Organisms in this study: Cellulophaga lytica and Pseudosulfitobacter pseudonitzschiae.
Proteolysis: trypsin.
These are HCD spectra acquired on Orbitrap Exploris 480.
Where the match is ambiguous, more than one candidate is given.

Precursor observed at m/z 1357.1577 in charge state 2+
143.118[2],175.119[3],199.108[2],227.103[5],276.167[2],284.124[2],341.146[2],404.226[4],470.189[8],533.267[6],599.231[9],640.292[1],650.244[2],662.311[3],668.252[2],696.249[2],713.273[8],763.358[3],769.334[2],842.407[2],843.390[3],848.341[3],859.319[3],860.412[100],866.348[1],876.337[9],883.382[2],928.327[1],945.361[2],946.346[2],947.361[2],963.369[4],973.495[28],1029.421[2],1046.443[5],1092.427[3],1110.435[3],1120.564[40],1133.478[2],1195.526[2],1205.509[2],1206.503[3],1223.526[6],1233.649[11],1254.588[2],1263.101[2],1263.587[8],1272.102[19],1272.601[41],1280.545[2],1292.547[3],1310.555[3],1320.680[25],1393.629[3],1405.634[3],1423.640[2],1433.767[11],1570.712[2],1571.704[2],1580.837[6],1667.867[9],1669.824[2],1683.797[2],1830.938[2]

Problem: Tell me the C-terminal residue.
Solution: Arginine, R.

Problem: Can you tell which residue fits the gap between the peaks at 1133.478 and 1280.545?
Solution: The interval measures 147.067 and matches phenylalanine (F), residue mass 147.068.

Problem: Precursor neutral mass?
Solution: That works out to 2712.301 Da: (m/z − 1.00728) × 2.

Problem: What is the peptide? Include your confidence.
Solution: AVPEGGEENYSFLSIFLPTEEQTR (0.99)

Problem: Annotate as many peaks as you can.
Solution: 143.118: a2; 175.119: y1; 199.108: internal PT; 227.103: internal PE; 276.167: y2; 284.124: internal PEG; 341.146: internal PEGG; 404.226: y3; 470.189: internal PEGGE; 533.267: y4; 599.231: internal PEGGEE; 640.292: b7; 662.311: y5; 763.358: y6; 769.334: b8; 842.407: y7-H2O; 843.390: y7-NH3; 860.412: y7; 866.348: b9-NH3; 883.382: b9; 973.495: y8; 1029.421: b10-NH3; 1046.443: b10; 1120.564: y9; 1133.478: b11; 1233.649: y10; 1263.101: y22-H2O(2+); 1263.587: y22-NH3(2+); 1272.102: y22(2+); 1272.601: y22(2+) M+1; 1280.545: b12; 1320.680: y11; 1393.629: b13; 1433.767: y12; 1580.837: y13; 1667.867: y14; 1830.938: y15